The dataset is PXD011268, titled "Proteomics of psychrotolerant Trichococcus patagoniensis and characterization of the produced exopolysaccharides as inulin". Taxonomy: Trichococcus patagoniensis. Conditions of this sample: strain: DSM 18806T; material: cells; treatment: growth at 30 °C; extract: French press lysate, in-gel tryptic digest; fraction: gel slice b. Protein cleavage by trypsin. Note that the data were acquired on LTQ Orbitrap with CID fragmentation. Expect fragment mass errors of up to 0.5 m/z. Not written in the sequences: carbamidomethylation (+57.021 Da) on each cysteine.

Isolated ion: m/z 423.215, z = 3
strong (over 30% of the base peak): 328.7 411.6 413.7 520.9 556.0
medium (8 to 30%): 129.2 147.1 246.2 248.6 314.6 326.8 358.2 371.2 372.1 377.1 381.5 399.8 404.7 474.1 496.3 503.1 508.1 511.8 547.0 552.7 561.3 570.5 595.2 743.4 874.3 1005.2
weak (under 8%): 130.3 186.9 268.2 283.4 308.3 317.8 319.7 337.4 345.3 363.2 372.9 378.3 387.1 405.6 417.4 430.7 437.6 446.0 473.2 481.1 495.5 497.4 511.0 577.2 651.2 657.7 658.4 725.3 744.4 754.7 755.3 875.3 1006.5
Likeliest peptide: KRVECSMMVK (0.99)
Modified residues: only the fixed ones
Explained intensity: 27%
Bond coverage: 7 of 9
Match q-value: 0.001
Protein: Radical SAM core domain-containing protein (C8U37_1309, A0A2T5I8U1)
Location: 451-460
Precursor neutral mass: 1266.623 Da
Order not shown by the fragments: R2-E4
Peaks accounted for: 147.1 (y1); 246.2 (y2); 268.2 (b2-NH3); 337.4 (b5^2); 372.1 (b6-NH3^2 or b6-H2O^2); 377.1 (y3); 496.3 (b4-NH3); 503.1 (b8-NH3^2 or b8-H2O^2); 508.1 (y4); 511.8 (b8^2); 552.7 (b9-NH3^2 or b9-H2O^2); 561.3 (b9^2 or y9-H2O^2); 570.5 (y9^2); 577.2 (y5-H2O); 595.2 (y5); 755.3 (y6)